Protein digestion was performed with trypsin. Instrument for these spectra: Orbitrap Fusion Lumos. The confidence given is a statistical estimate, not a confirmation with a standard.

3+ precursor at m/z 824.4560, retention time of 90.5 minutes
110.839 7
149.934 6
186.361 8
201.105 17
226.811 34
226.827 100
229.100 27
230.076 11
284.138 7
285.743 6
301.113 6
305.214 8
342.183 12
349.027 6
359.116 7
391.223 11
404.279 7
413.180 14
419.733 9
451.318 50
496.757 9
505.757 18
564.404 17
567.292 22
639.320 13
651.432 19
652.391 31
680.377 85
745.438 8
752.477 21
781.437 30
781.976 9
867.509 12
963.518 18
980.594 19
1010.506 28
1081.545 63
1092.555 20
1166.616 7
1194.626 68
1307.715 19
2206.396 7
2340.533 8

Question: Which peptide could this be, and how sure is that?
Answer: (tmtpro)-MMLPWEQGTILDTSIK(tmtpro)
Probability: 0.99

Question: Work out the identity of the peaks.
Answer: 451.318 y1, 564.404 y2, 651.432 y3, 752.477 y4, 867.509 y5, 980.594 y6, 567.292 b2, 680.377 b3, 963.518 b5, 1092.555 b6, 652.391 a3, 342.183 MLP internal, 413.180 PWE internal, 305.214 intact tag